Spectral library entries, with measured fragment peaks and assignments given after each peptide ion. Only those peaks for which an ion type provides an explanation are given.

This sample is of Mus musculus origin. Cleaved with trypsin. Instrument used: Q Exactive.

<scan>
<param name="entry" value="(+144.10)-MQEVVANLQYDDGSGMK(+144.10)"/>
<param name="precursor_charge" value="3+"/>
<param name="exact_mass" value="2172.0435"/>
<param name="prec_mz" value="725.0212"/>
<mz>101.071 136.076 145.108 186.087 200.139 228.134 242.150 273.204 276.150 285.155 291.215 299.171 357.175 404.208 422.256 479.277 505.257 533.251 566.309 604.325 614.313 623.331 632.320 703.390 720.348 731.388 738.358 802.426 835.373 853.385 888.468 916.469 1016.447 1029.555 1127.481 1144.509</mz>
<intensity>609 2834 1422 1095 578 501 650 682 516 383 5497 572 331 1091 1514 3183 904 7797 1149 1105 431 4895 9999 374 459 5800 2337 3315 453 2512 410 2705 2588 642 614 422</intensity>
<ann>"Q immonium" "Y immonium" "cleaved tag" "internal AN" "internal NL-CO" "internal NL" "internal LQ" "y1-H2O" "b1" "internal VAN" "y1" "internal ANL" "internal QEV" "b2" "y2" "y3" "a3" "b3" "y4" "a4" "b4-H2O" "y5" "b4" "a5" "y6-H2O" "b5" "y6" "b6" "y7-H2O" "y7" "a7" "b7" "y8" "b8" "y9-NH3" "y9"</ann>
</scan>
Confidence in the match: 99%

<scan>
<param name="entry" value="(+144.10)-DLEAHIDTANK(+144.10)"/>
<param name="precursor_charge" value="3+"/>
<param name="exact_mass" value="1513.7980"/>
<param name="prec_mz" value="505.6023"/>
<mz>110.071 145.108 181.109 201.124 209.103 229.118 260.136 291.215 345.225 355.683 373.220 388.233 403.230 405.258 469.739 474.266 476.296 502.264 511.258 545.305 573.301 577.344 674.360 675.348 682.365 692.371 710.361 805.456</mz>
<intensity>9999 1802 412 402 605 408 1910 5961 438 3286 1042 1217 399 3525 1816 693 2946 5424 409 546 9848 3515 838 618 1024 4243 1089 1349</intensity>
<ann>"H immonium" "cleaved tag" "internal AH-CO" "internal ID-CO" "internal AH" "internal ID" "b1" "y1" "a2" "b5++" "b2" "y2-NH3" "y6++" "y2" "b7++" "a3" "y3" "b3" "b8-H2O++" "a4" "b4" "y4" "y5-H2O" "y5-NH3" "a5" "y5" "b5" "y6"</ann>
</scan>
Confidence in the match: 90%

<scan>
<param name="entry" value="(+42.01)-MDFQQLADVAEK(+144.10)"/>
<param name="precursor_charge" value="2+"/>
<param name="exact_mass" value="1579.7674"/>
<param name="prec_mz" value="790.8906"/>
<mz>120.081 145.108 146.063 174.058 289.085 291.214 408.159 420.259 445.259 491.294 590.362 705.390 776.428</mz>
<intensity>9999 8007 1257 1986 1539 7889 1169 1496 2594 2412 1566 1632 1828</intensity>
<ann>"F immonium" "cleaved tag" "a1" "b1" "b2" "y1" "a3" "y2" "y7++" "y3" "y4" "y5" "y6"</ann>
</scan>
Confidence in the match: 99%

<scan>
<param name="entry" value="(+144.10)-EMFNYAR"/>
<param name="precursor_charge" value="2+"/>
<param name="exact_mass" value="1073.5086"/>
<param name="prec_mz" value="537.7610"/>
<mz>112.087 120.081 136.076 145.109 157.109 158.093 175.119 207.113 229.130 235.108 246.156 250.119 262.119 274.152 278.113 349.151 377.198 392.193 393.159 405.193 409.219 425.182 506.236 523.263 528.756 552.262 556.222 638.310 648.294 653.306 666.305 670.331 784.347 801.372 829.368 900.406</mz>
<intensity>662 1525 4329 2754 360 2253 8536 469 1694 588 5856 992 2393 5121 917 561 443 1511 1413 3189 1220 823 1568 2041 529 2801 345 808 310 544 6847 4070 725 9999 1502 290</intensity>
<ann>"R-NH3 immonium" "F immonium" "Y immonium" "cleaved tag" "y1-H2O" "y1-NH3" "y1" "internal YA-CO" "y2-NH3" "internal YA" "y2" "internal NY-CO" "internal FN" "b1" "internal NY" "internal NYA" "a2" "y3-NH3" "internal MFN" "b2" "y3" "internal FNY" "y4-NH3" "y4" "parent-H2O++" "b3" "internal MFNY" "a4" "b4-H2O" "y5-NH3" "b4" "y5" "y6-NH3" "y6" "b5" "b6"</ann>
</scan>
Confidence in the match: 99%